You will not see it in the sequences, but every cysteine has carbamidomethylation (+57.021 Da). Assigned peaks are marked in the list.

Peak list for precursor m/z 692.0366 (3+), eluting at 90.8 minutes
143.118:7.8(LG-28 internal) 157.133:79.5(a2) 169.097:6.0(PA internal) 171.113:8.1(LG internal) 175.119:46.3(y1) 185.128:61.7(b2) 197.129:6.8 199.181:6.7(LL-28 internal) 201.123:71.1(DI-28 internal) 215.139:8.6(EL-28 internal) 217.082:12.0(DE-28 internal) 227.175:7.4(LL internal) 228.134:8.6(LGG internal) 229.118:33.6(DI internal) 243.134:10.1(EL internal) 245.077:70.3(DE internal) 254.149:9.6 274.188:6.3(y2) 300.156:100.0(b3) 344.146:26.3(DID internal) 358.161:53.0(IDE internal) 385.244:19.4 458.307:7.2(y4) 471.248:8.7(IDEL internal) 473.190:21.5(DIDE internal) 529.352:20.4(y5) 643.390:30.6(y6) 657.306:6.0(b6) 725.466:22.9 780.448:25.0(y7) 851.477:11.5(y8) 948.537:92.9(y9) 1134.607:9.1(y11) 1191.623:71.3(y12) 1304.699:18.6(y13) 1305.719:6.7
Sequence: LADIDELLGGEPAHNAAIVR, 0.99
Monoisotopic mass: 2073.0855 Da; Precursor error: +1.2 ppm; Share of listed intensity explained: 94%; Bonds covered: 14 of 19; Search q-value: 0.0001; Measured neutral mass: 2073.088 Da

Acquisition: Taxonomy: Microbacterium sp. LEw-1055. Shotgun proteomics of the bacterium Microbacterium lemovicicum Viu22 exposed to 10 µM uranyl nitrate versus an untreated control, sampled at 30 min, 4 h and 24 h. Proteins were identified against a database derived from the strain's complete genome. Experimental condition: strain: Viu22. For digestion, trypsin was used. The mass spectrometer used for acquisition was Q Exactive HF.